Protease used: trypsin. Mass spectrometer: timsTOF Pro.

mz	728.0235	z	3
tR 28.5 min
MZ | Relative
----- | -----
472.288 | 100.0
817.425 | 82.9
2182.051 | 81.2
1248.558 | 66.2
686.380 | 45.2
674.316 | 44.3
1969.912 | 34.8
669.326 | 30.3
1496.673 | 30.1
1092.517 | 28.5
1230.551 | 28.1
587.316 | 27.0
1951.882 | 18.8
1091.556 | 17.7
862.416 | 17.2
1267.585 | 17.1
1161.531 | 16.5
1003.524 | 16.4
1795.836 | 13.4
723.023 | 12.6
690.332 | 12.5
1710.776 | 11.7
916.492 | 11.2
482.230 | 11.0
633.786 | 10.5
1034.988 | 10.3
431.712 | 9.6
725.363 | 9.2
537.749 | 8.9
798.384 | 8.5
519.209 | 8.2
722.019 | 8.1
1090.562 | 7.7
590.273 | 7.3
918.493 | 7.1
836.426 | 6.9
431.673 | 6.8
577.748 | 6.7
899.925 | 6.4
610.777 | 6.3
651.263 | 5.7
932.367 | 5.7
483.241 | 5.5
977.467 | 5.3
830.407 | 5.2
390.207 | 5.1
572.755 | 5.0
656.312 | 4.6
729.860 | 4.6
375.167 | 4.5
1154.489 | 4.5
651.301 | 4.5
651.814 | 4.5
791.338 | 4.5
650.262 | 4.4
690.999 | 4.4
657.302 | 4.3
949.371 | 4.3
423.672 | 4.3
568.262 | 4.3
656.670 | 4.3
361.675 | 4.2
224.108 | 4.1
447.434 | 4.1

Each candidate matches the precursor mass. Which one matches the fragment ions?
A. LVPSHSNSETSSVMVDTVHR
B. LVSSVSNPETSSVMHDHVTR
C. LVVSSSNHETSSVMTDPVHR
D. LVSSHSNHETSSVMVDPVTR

The answer is D, LVSSHSNHETSSVMVDPVTR. Counting the matched b and y ions gives 2 for A, 3 for B, 3 for C and 19 for D.

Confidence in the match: high
Marked peaks:
  472.288 y(4)
  587.316 y(5)
  686.380 y(6)
  817.425 y(7)
  916.492 y(8)
  1003.524 y(9)
  1090.562 y(10)
  1795.836 y(16)
  1969.912 y(18)
  657.302 y(18)+++
  1034.988 y(19)++
  690.332 y(19)+++
  725.363 b(7)
  862.416 b(8)
  431.712 b(8)++
  1092.517 b(10)
  590.273 b(11)++
  633.786 b(12)++
  1496.673 b(14)
  798.384 b(15)++
  1710.776 b(16)
  651.814 y(12)-H2O++
  1951.882 y(18)-H2O
  537.749 b(10)-H2O++
  1161.531 b(11)-H2O
  1248.558 b(12)-H2O
  674.316 b(13)-H2O++
  722.019 precursor-H2O+++
  2182.051 precursor